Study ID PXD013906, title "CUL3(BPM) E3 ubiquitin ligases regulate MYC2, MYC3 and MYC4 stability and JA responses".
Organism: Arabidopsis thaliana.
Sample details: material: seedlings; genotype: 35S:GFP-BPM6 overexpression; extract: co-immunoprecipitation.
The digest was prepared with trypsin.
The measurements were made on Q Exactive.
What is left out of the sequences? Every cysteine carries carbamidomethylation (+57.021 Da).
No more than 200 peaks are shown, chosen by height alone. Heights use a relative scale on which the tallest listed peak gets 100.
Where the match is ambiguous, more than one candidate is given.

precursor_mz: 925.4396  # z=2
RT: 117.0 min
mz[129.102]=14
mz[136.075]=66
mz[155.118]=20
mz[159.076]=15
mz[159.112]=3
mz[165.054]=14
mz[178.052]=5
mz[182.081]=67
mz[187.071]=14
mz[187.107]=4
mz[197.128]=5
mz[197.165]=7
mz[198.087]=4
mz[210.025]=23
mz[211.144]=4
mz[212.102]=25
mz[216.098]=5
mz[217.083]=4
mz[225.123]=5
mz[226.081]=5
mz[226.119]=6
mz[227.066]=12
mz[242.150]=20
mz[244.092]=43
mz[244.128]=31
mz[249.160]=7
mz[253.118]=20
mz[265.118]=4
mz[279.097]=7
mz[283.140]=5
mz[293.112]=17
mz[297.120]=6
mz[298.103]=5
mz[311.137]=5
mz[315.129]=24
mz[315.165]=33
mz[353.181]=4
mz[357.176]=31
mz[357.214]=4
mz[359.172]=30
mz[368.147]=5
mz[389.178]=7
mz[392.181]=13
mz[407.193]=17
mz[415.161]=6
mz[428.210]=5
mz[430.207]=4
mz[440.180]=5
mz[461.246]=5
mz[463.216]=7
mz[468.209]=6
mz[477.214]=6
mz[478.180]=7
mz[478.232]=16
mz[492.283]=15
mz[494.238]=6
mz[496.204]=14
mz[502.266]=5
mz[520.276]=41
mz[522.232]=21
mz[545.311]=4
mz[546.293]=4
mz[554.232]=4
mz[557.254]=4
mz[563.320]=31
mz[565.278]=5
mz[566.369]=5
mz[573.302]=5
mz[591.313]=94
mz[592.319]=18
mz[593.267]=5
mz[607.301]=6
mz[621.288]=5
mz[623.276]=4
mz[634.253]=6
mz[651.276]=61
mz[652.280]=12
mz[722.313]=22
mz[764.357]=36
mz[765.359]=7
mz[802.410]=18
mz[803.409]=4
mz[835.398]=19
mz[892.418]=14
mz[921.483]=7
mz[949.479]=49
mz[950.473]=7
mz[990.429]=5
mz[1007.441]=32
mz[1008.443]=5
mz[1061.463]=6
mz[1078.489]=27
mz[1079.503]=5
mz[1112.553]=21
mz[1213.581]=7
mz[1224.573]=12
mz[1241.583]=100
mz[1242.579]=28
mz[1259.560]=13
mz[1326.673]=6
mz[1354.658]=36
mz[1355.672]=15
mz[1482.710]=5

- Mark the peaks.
  - 182.081: y(1) +Y
- 253.118: y(2) +A
- 368.147: y(3) +D
- 496.204: y(4) +Q
- 1259.560: y(10)
- 244.128: b(2) +KD
- 407.193: b(3) +Y
- 520.276: b(4) +I
- 591.313: b(5) +A
- 802.410: b(7) +PN
- 949.479: b(8) +F
- 1112.553: b(9) +Y
- 1241.583: b(10) +E
- 621.288: b(10)²⁺
- 1354.658: b(11) +I
- 1482.710: b(12) +Q
- 226.119: b(2)-H2O
- 389.178: b(3)-H2O
- 502.266: b(4)-H2O
- 573.302: b(5)-H2O
- 492.283: a(4)
- 563.320: a(5)
- 921.483: a(8)
- 1213.581: a(10)
- 1326.673: a(11)
- 159.076: DA-CO internal
- 187.071: DA internal
- 212.102: PN internal
- 216.098: QD-CO internal
- 242.150: IQ internal
- 244.092: QD internal
- 265.118: YE-CO internal
- 279.097: DY internal
- 283.140: APN internal
- 293.112: YE internal
- 311.137: FY internal
- 315.129: QDA internal
- 357.176: IQD internal
- 359.172: PNF internal
- 392.181: DYI internal
- 430.207: APNF internal
- 440.180: FYE internal
- 463.216: DYIA internal
- 522.232: PNFY internal
- 651.276: PNFYE internal
- 764.357: PNFYEI internal
- 136.075: imm Y
- 592.319: b(5) M+1
- 652.280: PNFYE internal M+1
- 765.359: PNFYEI internal M+1
- 803.409: b(7) M+1
- 1242.579: b(10) M+1
- 1355.672: b(11) M+1

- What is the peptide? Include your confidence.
  KDYIAPNFYEIQDAY
Posterior probability: 0.99

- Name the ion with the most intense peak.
  The peak at m/z 1241.583 is b(10): the first 10 residues (KDYIAPNFYE), charge 1+.

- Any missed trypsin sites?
  Yes, 1; the enzyme did not cut after K1.

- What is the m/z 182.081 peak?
  At m/z 182.081: y(1), corresponding to the last residue (Y), charge 1+.

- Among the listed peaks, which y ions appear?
  y1, y2, y3, y4 and y10.